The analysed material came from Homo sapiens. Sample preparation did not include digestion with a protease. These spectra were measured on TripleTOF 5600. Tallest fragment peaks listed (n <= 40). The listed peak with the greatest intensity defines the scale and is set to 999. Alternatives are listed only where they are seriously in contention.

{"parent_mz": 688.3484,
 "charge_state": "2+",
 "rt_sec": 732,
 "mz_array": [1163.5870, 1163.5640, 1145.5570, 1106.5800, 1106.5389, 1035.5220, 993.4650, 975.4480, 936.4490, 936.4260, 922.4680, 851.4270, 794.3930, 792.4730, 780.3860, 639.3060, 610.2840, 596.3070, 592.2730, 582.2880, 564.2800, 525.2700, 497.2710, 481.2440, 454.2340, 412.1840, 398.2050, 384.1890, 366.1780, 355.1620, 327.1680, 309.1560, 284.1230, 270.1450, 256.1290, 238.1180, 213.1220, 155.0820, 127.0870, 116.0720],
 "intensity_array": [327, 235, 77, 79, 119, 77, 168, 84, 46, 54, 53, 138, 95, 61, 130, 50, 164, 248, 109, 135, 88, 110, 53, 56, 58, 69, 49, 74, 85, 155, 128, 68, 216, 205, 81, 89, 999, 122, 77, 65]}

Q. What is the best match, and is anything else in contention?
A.
* AVPDAAGPTPSAAGPP, secure

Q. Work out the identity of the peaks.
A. [(116.0720, "y(1)"), (127.0870, "GP-CO internal"), (155.0820, "GP internal"), (213.1220, "y(2)"), (238.1180, "GPT-H2O internal"), (256.1290, "GPT internal"), (270.1450, "y(3)"), (284.1230, "PDA internal"), (327.1680, "AGPT internal"), (355.1620, "PDAA internal"), (384.1890, "PSAAG internal"), (412.1840, "PDAAG internal"), (454.2340, "b(5)"), (481.2440, "y(6)-H2O"), (497.2710, "a(6)"), (525.2700, "b(6)"), (564.2800, "b(7)-H2O"), (582.2880, "b(7)"), (596.3070, "y(7)"), (780.3860, "b(9)"), (794.3930, "y(9)"), (851.4270, "y(10)"), (922.4680, "y(11)"), (1035.5220, "b(12)"), (1106.5389, "b(13)"), (1145.5570, "b(14)-H2O"), (1163.5640, "b(14)")]